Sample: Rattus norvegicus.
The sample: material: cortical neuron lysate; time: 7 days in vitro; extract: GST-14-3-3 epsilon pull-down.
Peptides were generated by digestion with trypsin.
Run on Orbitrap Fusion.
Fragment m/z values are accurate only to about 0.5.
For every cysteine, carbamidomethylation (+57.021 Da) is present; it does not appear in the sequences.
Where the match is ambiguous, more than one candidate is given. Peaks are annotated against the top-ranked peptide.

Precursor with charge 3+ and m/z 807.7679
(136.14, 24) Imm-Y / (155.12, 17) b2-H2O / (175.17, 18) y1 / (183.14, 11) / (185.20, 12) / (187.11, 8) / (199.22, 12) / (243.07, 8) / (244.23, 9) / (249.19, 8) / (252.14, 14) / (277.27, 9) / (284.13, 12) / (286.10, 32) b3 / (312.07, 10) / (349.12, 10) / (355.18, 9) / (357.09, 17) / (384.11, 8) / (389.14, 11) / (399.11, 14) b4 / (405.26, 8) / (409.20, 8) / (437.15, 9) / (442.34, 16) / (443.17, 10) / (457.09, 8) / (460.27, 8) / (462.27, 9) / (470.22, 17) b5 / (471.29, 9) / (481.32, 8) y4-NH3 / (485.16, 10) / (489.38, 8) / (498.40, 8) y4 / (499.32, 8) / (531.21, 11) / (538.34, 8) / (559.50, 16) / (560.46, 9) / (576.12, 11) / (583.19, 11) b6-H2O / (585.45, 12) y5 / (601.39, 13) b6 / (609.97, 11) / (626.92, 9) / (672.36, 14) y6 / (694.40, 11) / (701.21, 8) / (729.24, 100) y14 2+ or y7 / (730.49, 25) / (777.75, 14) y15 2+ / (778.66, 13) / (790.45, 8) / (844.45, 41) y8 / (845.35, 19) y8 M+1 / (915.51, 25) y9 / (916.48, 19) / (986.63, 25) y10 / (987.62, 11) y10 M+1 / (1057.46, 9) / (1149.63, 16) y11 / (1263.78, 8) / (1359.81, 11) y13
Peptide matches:
* DGLLAMLPGPPPIYAADGSSPLLR 99%
Monoisotopic mass: 2420.2774 Da | Mass error: +1.9 ppm | Intensity explained: 50% | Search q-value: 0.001 | Protein: Coiled-coil domain containing 120 (Ccdc120, A0ABK0L0U5) | Residues: 526-549 | Taxon: Rattus norvegicus